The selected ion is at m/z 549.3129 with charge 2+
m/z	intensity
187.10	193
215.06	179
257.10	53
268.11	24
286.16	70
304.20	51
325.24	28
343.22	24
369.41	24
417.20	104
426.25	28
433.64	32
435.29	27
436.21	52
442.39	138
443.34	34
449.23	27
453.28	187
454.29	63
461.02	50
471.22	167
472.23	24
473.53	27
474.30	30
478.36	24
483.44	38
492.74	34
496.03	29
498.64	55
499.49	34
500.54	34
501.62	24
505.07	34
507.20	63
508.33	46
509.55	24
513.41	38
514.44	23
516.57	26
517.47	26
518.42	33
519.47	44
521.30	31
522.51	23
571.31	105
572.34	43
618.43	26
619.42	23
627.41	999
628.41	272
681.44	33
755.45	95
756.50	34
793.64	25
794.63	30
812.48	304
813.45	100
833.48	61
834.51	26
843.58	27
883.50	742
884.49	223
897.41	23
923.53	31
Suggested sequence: TLAGQPLLER
Confidence: 90%
Runners-up: none
PTMs: none
Elemental formula: C48H84N14O15
Precursor mass error: -11.7 ppm
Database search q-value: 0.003
Measured neutral mass: 1096.611 Da
Specificity: one end was not made by the enzyme
Order taken from the database: T1-L2, P6-L7
Fragment annotation: 304.20 is y2, 417.20 is y3, 627.41 is y5, 755.45 is y6, 812.48 is y7, 883.50 is y8, 442.39 is y8++, 215.06 is b2, 343.22 is b4, 471.22 is b5, 681.44 is b7, 923.53 is b9, 268.11 is b3-H2O, 325.24 is b4-H2O, 453.28 is b5-H2O, 187.10 is a2, 472.23 is b5 M+1, 628.41 is y5 M+1, 756.50 is y6 M+1, 813.45 is y7 M+1, 884.49 is y8 M+1

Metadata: The digesting enzyme was trypsin. Tandem mass spectra were obtained on LTQ Orbitrap Velos by means of CID fragmentation. Low-resolution MS/MS; allow 0.5 m/z on fragment masses.